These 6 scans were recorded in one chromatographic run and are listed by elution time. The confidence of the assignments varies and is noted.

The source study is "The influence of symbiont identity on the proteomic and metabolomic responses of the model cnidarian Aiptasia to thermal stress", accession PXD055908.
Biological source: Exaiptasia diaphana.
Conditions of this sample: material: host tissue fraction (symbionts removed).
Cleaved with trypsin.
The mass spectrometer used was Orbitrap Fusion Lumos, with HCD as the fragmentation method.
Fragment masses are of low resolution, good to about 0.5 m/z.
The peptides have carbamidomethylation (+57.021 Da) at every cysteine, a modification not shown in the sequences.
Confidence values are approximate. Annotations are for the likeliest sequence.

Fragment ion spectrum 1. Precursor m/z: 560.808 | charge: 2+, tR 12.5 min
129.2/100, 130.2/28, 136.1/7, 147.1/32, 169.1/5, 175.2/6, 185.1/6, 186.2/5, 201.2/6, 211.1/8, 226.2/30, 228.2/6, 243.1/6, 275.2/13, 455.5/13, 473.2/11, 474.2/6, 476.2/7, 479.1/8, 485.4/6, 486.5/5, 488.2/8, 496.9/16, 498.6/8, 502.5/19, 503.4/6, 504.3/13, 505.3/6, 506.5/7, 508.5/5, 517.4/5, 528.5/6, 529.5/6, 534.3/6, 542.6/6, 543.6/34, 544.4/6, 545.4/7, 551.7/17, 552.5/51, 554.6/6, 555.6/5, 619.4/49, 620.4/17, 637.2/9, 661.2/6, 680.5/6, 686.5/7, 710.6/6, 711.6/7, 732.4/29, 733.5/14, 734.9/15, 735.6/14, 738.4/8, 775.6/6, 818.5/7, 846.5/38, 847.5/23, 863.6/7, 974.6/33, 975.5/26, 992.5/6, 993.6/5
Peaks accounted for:
| m/z | ion |
|---|---|
| 129.2 | y(1)-H2O |
| 147.1 | y(1) |
| 211.1 | b(2)-NH3 |
| 228.2 | b(2) |
| 275.2 | y(2) |
| 485.4 | y(4)-NH3 |
| 502.5 | y(4) |
| 503.4 | y(4) M+1 |
| 504.3 | b(4) |
| 551.7 | precursor-H2O++ |
| 619.4 | b(5) |
| 620.4 | b(5) M+1 |
| 732.4 | b(6) |
| 733.5 | b(6) M+1 |
| 846.5 | b(7) |
| 847.5 | b(7) M+1 |
| 974.6 | b(8) |
| 975.5 | b(8) M+1 |
Peptide matches:
1. ARFEDLNKK (85%)

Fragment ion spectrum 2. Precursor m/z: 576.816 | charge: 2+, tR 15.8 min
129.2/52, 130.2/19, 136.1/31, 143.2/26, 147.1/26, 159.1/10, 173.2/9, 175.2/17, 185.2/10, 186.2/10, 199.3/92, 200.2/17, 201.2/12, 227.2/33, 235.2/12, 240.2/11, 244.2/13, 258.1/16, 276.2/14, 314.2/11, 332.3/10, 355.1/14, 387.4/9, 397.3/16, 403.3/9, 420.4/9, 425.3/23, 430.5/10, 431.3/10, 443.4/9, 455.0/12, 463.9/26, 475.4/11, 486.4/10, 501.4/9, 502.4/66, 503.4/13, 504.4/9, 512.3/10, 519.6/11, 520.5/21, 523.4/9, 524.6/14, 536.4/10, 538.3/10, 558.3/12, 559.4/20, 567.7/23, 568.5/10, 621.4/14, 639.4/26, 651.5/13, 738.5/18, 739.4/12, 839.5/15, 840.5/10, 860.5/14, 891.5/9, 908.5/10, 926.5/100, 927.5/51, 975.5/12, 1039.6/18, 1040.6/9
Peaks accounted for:
| m/z | ion |
|---|---|
| 129.2 | y(1)-H2O |
| 147.1 | y(1) |
| 199.3 | a(2) |
| 227.2 | b(2) |
| 276.2 | y(2) |
| 314.2 | b(3) |
| 387.4 | a(4) |
| 397.3 | b(4)-H2O |
| 420.4 | y(7)++ |
| 463.9 | y(8)++ |
| 486.4 | a(5) |
| 502.4 | y(4) |
| 503.4 | y(4) M+1 |
| 520.5 | y(9)++ |
| 639.4 | y(5) |
| 651.5 | b(6) |
| 738.5 | y(6) |
| 839.5 | y(7) |
| 840.5 | y(7) M+1 |
| 908.5 | y(8)-H2O |
| 926.5 | y(8) |
| 927.5 | y(8) M+1 |
| 1039.6 | y(9) |
| 1040.6 | y(9) M+1 |
Peptide matches:
1. LLSTVHPEEK (99%)

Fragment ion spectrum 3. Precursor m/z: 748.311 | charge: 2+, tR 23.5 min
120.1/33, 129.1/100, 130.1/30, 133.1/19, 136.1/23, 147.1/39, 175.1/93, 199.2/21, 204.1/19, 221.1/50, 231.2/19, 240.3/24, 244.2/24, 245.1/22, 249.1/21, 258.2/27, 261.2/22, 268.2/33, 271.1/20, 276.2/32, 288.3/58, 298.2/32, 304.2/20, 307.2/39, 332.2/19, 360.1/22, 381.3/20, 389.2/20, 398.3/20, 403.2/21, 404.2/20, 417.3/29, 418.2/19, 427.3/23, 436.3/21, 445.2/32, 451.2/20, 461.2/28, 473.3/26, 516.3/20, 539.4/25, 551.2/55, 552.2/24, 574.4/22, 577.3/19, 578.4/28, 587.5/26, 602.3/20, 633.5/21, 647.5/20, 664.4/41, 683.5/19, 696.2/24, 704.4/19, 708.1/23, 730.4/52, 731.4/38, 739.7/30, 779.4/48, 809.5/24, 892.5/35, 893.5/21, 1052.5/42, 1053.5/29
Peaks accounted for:
| m/z | ion |
|---|---|
| 129.1 | y(1)-H2O |
| 147.1 | y(1) |
| 231.2 | a(3) |
| 298.2 | b(4)-H2O |
| 307.2 | y(2) |
| 427.3 | b(5)-NH3 |
| 436.3 | y(3) |
| 551.2 | y(4) |
| 552.2 | y(4) M+1 |
| 664.4 | y(5) |
| 739.7 | precursor-H2O++ |
| 779.4 | y(6) |
| 892.5 | y(7) |
| 893.5 | y(7) M+1 |
| 1052.5 | y(8) |
| 1053.5 | y(8) M+1 |
Peptide matches:
1. GSNGQCIDIDECK (99%)

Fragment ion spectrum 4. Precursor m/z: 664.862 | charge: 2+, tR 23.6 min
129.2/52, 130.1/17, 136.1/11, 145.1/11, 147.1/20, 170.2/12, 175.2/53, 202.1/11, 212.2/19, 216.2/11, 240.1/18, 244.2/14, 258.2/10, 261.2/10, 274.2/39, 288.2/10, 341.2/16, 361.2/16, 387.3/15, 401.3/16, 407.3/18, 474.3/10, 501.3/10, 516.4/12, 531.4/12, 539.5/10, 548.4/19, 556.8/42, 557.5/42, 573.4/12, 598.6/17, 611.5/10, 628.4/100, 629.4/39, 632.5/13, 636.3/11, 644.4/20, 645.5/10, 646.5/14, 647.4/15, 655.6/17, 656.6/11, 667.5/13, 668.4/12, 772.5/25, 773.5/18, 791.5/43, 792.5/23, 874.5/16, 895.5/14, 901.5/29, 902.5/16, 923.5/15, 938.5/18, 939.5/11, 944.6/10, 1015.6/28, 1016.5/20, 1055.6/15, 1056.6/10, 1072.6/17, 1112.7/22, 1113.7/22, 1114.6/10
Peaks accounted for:
| m/z | ion |
|---|---|
| 175.2 | y(1) |
| 240.1 | b(2)-NH3 |
| 274.2 | y(2) |
| 573.4 | y(5) |
| 923.5 | b(8)-NH3 |
| 944.6 | y(8) |
| 1055.6 | b(9) |
| 1056.6 | b(9) M+1 |
| 1072.6 | y(9) |
Peptide matches:
1. KQQEEIAIDVR (75%)

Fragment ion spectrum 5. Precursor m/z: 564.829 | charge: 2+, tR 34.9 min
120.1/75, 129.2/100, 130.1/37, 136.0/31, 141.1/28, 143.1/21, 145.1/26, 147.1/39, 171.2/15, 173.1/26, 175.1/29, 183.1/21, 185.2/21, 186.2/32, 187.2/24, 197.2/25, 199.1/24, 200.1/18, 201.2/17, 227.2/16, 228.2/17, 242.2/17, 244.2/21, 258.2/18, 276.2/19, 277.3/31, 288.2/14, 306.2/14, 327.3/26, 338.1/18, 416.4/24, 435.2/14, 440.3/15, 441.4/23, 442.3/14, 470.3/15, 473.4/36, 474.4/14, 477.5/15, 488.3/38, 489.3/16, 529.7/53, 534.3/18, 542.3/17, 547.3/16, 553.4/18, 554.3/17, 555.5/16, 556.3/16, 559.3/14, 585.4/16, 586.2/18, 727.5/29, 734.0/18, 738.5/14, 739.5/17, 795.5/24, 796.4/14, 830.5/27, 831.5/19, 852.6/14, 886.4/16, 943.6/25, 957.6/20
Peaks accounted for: none made
Peptide matches: no peptide assigned

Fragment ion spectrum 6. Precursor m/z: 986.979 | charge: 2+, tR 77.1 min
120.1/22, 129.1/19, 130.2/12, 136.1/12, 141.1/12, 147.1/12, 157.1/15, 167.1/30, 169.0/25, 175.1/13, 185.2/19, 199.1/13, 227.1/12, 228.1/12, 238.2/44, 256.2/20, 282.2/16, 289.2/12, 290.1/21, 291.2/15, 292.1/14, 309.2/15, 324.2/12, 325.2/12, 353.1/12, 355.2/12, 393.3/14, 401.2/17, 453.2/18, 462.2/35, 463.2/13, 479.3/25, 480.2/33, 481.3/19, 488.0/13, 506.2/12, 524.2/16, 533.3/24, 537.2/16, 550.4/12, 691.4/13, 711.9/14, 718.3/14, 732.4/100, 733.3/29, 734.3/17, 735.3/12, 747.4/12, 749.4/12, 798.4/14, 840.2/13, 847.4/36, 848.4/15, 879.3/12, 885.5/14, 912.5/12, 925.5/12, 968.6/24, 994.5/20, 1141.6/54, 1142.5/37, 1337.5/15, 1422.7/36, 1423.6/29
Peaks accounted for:
| m/z | ion |
|---|---|
| 120.1 | immonium F |
| 129.1 | y(1)-H2O |
| 147.1 | y(1) |
| 393.3 | b(4) |
| 462.2 | b(5)-H2O |
| 480.2 | b(5) |
| 506.2 | y(4) |
| 533.3 | b(6)-H2O |
| 691.4 | a(8) |
| 711.9 | y(12)++ |
| 732.4 | y(6) |
| 733.3 | y(6) M+1 |
| 747.4 | y(13)++ |
| 847.4 | y(7) |
| 848.4 | y(7) M+1 |
| 994.5 | y(8) |
| 1141.6 | y(9) |
| 1142.5 | y(9) M+1 |
| 1422.7 | y(12) |
| 1423.6 | y(12) M+1 |
Peptide matches:
1. [Gln->pyro-Glu]-QIAPSAPAIFFDPEETEK (99%)